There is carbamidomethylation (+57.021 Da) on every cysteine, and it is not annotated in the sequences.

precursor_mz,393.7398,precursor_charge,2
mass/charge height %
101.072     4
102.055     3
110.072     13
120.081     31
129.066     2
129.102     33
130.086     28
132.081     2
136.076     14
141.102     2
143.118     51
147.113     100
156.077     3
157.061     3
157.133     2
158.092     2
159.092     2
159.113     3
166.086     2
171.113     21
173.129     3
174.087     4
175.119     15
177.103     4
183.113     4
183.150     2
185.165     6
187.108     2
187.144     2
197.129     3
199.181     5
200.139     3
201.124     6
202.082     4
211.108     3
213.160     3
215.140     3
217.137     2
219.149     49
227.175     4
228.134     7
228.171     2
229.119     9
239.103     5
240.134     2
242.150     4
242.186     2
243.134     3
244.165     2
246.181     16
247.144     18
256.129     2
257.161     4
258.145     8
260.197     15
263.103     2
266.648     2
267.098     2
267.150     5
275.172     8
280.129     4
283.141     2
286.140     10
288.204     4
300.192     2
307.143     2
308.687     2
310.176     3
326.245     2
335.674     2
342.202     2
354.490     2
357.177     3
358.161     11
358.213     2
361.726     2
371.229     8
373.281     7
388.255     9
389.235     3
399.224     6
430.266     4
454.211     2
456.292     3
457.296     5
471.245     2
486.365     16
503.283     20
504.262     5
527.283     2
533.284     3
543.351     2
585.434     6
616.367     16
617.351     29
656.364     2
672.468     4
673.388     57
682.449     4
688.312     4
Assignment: LGIDLQK
ID confidence: 0.98
Modifications: none
Molecular formula: C35H63N9O11
Error: +0.4 ppm
Protein: Serine/threonine-protein kinase VRK2 (Vrk2, Q8BN21)
Residues: 124-130
Observed mass: 785.465 Da
Residues whose order the peaks leave open: none
Labelled peaks: 147.113 (y1); 275.172 (y2); 388.255 (y3); 503.283 (y4); 616.367 (y5); 308.687 (y5++); 673.388 (y6); 171.113 (b2); 399.224 (b4); 129.102 (y1-H2O); 130.086 (y1-NH3); 257.161 (y2-H2O); 258.145 (y2-NH3); 371.229 (y3-NH3); 656.364 (y6-NH3); 143.118 (a2); 201.124 (internal-ID-CO); 229.119 (internal-ID); 242.150 (internal-LQ); 286.140 (internal-GID); 342.202 (internal-IDL); 357.177 (internal-DLQ); 101.072 (Q immonium)

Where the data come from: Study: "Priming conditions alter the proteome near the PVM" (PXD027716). The analysed material came from Mus musculus. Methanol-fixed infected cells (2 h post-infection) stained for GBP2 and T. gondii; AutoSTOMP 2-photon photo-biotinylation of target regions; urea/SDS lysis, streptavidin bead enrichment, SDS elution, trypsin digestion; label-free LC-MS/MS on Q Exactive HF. The sample: strain: T. gondii ME49 expressing GFP and luciferase; material: bone marrow-derived dendritic cells; treatment: Toxoplasma gondii infection; time: 2 h post-infection. The proteins underwent trypsin digestion. For these measurements the instrument was Q Exactive HF and fragmentation was done by HCD.